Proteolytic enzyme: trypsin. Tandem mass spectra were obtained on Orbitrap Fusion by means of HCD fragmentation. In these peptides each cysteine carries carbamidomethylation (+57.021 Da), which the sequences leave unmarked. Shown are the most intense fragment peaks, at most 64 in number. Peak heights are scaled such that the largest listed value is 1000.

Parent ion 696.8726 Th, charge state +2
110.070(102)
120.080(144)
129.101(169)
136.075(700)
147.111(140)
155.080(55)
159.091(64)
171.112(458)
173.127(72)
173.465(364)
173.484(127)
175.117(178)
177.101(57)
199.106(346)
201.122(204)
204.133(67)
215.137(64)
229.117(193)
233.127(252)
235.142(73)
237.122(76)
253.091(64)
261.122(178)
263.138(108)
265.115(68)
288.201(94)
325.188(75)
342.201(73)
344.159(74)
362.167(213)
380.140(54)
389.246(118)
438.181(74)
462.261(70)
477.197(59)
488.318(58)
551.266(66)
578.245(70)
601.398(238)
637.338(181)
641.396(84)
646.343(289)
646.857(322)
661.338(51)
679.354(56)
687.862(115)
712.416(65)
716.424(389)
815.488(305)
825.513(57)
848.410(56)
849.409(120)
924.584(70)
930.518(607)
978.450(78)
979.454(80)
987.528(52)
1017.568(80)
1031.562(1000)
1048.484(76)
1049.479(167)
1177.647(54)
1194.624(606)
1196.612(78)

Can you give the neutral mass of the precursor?
The neutral mass is 1391.731 Da, from (m/z − 1.00728) × 2.

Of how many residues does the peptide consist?
12 residues in total.

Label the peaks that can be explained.
- y9, 1031.562
- imm Y, 136.075
- y8, 930.518
- y10, 1194.624
- a2, 171.112
- y6, 716.424
- b2, 199.106
- y7, 815.488
- y11++, 646.343
- int. PY-CO, 233.127
- y5, 601.398
- b3, 362.167
- int. VT, 201.122
- int. DL, 229.117
- y11-H2O++, 637.338
- int. PY, 261.122
- y1, 175.117
- y3, 389.246
- prec-H2O++, 687.862
- y2, 288.201
- int. YT-CO, 237.122
- b3-H2O, 344.159
- int. VT-CO, 173.127
- b5, 578.245
- int. YT, 265.115
- int. TI, 215.137
- int. PYTD, 477.197
- y4, 488.318
- int. YTD, 380.140

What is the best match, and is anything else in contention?
TPYTDVDLVTIR
Confidence: 0.99